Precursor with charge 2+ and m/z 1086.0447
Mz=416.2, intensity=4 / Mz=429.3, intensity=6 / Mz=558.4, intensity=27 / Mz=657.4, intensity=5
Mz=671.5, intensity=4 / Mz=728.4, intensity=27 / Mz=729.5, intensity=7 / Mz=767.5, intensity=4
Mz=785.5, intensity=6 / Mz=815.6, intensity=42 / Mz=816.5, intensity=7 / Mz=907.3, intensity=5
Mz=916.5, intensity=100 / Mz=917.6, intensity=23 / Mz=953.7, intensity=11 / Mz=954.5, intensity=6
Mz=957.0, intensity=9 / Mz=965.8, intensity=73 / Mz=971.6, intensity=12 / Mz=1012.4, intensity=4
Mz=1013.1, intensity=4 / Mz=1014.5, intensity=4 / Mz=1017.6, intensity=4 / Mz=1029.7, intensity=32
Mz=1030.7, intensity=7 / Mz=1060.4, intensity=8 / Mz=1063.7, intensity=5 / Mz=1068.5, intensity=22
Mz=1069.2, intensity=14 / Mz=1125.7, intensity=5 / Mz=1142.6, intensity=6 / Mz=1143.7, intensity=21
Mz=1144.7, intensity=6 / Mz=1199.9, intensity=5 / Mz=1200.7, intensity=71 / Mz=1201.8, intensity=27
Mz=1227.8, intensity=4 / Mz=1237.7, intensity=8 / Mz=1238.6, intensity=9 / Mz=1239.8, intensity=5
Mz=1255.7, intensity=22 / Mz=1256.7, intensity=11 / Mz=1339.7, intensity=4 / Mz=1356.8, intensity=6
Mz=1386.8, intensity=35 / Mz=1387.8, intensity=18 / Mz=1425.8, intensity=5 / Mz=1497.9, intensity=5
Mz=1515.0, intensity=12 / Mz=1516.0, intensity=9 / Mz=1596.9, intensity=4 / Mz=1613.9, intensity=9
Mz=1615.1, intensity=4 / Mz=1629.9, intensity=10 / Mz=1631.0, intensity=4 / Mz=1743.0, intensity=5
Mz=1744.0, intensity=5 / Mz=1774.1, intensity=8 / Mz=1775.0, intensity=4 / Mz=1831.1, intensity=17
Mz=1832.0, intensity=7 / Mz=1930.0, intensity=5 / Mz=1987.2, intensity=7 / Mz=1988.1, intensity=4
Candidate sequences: {"IQVGGSDQWGNITSGIELMR(+10.01)": "99%"}
Elemental formula: C86[13C]6H149N23[15N]4O31S; Calculated monoisotopic mass: 2170.0716 Da; Share of listed intensity explained: 87%; From protein: Tyrosine--tRNA ligase (tyrS, A6QHR2); Residues: 189-208; Organism: Staphylococcus aureus
Matched peaks:
429.3: y(3)+
558.4: y(4)+
671.5: y(5)+
728.4: y(6)+
815.6: y(7)+
916.5: y(8)+
1029.7: y(9)+
1143.7: y(10)+
1200.7: y(11)+
1386.8: y(12)+
1515.0: y(13)+
1629.9: y(14)+
1774.1: y(16)+
1831.1: y(17)+
1930.0: y(18)+
965.8: y(18)++
657.4: b(7)+
785.5: b(8)+
971.6: b(9)+
1142.6: b(11)+
1255.7: b(12)+
1356.8: b(13)+
1613.9: b(16)+
1743.0: b(17)+
1987.2: b(19)+
1497.9: y(13)-NH3+
767.5: b(8)-H2O+
1237.7: b(12)-H2O+
1238.6: b(12)-NH3+
1339.7: b(13)-NH3+
1425.8: b(14)-H2O+
1596.9: b(16)-NH3+
1227.8: a(12)+
729.5: y(6)+ iso1
816.5: y(7)+ iso1
917.6: y(8)+ iso1
1030.7: y(9)+ iso1
1144.7: y(10)+ iso1
1201.8: y(11)+ iso1
1239.8: b(12)-NH3+ iso1
1256.7: b(12)+ iso1
1387.8: y(12)+ iso1
1516.0: y(13)+ iso1
1615.1: b(16)+ iso1
1631.0: y(14)+ iso1
1744.0: b(17)+ iso1
1775.0: y(16)+ iso1
1832.0: y(17)+ iso1
1988.1: b(19)+ iso1

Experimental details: Material from Staphylococcus aureus subsp. aureus str. Newman was analysed. The protease here was trypsin. Precursor fragmentation: CID. Fragment m/z values are accurate only to about 0.5.